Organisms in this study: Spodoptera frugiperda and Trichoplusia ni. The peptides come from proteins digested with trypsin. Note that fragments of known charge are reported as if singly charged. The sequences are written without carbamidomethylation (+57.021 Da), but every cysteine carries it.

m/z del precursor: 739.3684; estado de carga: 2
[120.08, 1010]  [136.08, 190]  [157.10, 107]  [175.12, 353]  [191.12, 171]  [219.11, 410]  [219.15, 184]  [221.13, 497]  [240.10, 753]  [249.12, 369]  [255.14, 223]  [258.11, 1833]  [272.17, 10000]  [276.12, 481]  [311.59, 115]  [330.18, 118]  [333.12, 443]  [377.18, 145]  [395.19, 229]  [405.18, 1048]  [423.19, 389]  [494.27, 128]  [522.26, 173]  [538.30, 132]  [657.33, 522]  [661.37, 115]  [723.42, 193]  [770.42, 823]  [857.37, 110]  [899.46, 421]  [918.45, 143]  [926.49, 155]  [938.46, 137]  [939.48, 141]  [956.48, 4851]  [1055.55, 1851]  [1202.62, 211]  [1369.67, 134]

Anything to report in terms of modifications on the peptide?
No, nothing to report.

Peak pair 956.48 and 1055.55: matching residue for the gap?
The match is valine (V): gap 99.07, residue mass 99.07.

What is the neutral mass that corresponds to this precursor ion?
With 1.00728 as the proton mass, (m/z − 1.00728) × 2 = 1476.722 Da.

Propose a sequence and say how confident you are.
1. SSTFVGEINGVDPR (prob. 99%)

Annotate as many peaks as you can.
[(120.08, "Imm-F"), (157.10, "VG internal"), (175.12, "y1"), (221.13, "TF-CO internal"), (249.12, "TF internal"), (255.14, "y2-NH3"), (258.11, "b3-H2O"), (272.17, "y2"), (276.12, "b3"), (395.19, "a4"), (405.18, "b4-H2O"), (423.19, "b4"), (494.27, "a5"), (522.26, "b5"), (657.33, "y6"), (770.42, "y7"), (899.46, "y8"), (938.46, "y9-H2O"), (956.48, "y9"), (1055.55, "y10"), (1202.62, "y11")]

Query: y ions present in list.
y1, y2, y6, y7, y8, y9, y10 and y11.

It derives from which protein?
Malate dehydrogenase (LOC113495992, A0A7E5VRR1, Trichoplusia ni), residues 182 to 195.